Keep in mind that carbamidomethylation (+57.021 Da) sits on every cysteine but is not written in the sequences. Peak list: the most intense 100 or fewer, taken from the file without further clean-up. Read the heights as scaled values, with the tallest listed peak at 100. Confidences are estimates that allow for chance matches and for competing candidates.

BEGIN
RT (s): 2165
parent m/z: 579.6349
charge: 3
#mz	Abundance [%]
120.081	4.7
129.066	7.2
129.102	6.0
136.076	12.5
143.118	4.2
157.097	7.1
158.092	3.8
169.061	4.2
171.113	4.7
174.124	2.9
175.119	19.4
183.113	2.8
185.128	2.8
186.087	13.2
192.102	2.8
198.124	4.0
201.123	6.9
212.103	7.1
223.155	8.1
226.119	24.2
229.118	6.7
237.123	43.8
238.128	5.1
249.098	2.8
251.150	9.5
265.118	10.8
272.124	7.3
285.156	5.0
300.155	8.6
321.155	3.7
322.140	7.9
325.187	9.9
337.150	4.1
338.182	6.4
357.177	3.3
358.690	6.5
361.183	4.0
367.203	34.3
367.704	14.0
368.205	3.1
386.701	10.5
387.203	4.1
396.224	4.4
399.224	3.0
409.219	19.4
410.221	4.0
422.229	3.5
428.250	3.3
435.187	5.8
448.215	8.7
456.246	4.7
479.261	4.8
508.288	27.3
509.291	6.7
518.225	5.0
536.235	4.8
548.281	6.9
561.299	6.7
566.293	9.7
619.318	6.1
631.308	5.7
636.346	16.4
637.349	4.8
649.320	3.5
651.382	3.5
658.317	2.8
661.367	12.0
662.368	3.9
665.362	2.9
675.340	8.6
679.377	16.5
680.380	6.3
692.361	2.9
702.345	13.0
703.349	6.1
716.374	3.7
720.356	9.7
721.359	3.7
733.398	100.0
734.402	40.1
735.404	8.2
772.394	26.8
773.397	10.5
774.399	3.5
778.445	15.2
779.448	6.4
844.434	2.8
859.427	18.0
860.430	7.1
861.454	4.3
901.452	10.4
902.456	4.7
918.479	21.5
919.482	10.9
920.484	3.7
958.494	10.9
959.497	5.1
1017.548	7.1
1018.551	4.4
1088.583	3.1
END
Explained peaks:
* 175.119 = y(1) +R
* 338.182 = y(2) +Y
* 409.219 = y(3) +A
* 508.288 = y(4) +V
* 636.346 = y(5) +Q
* 733.398 = y(6) +P
* 367.203 = y(6)²⁺
* 861.454 = y(7) +Q
* 918.479 = y(8) +G
* 1017.548 = y(9) +V
* 1088.583 = y(10) +A
* 265.118 = b(2) +TY
* 322.140 = b(3) +G
* 536.235 = b(5) +VD
* 649.320 = b(6) +L
* 720.356 = b(7) +A
* 158.092 = y(1)-NH3
* 321.155 = y(2)-NH3
* 619.318 = y(5)-NH3
* 716.374 = y(6)-NH3
* 358.690 = y(6)-NH3²⁺
* 844.434 = y(7)-NH3
* 901.452 = y(8)-NH3
* 518.225 = b(5)-H2O
* 631.308 = b(6)-H2O
* 702.345 = b(7)-H2O
* 237.123 = a(2)
* 692.361 = a(7)
* 129.102 = internal GV-CO
* 143.118 = internal AV-CO
* 157.097 = internal GV
* 171.113 = internal AV
* 185.128 = internal LA
* 186.087 = internal GQ
* 198.124 = internal QP-CO
* 201.123 = internal DL-CO
* 226.119 = internal QP
* 229.118 = internal DL
* 272.124 = internal GVD
* 285.156 = internal VGQ
* 300.155 = internal DLA
* 325.187 = internal PQV
* 396.224 = internal PQVA
* 399.224 = internal VDLA
* 435.187 = internal YGVD
* 136.076 = immonium Y
* 238.128 = a(2) isotope
* 367.704 = y(6)²⁺ isotope
* 368.205 = y(6)²⁺ 2nd isotope
* 410.221 = y(3) isotope
* 509.291 = y(4) isotope
* 637.349 = y(5) isotope
* 703.349 = b(7)-H2O isotope
* 721.359 = b(7) isotope
* 734.402 = y(6) isotope
* 735.404 = y(6) 2nd isotope
* 902.456 = y(8)-NH3 isotope
* 919.482 = y(8) isotope
* 920.484 = y(8) 2nd isotope
* 1018.551 = y(9) isotope
Possible sequences:
1) TYGVDLAVGQPQVAYR	0.90
Mods: none
Chemical formula: C78H121N21O24
Calculated monoisotopic mass: 1735.8893 Da
Error: -3.7 ppm
Matched intensity: 70%
Cleavages seen: 13 of 15
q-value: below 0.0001
Observed mass: 1735.883 Da
Order not fixed by the main ion series: T1-Y2, V4-D5
Likely interfering peptide: HILDSIVVSPNLSGER, 3+, precursor 579.32. Ions: b(2) 251.150, y(3) 361.183, y(4) 448.215, b(4) 479.261, y(5) 561.299, b(5) 566.293, y(6) 675.340, b(6) 679.377, y(7) 772.394, b(7) 778.445, y(8) 859.427, y(9) 958.494

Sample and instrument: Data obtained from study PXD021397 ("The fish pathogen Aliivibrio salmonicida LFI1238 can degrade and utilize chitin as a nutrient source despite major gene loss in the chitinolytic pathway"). Sampled organism(s): Aliivibrio salmonicida LFI1238. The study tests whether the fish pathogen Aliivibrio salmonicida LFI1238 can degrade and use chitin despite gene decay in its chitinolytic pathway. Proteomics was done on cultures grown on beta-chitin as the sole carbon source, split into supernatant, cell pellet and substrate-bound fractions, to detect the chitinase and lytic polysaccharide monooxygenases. Recorded for this sample: strain: LFI1238; medium: minimal medium with 1% beta-chitin as sole carbon source; time: mid-exponential phase. Enzyme: trypsin. MS/MS on Q Exactive, fragmentation by HCD.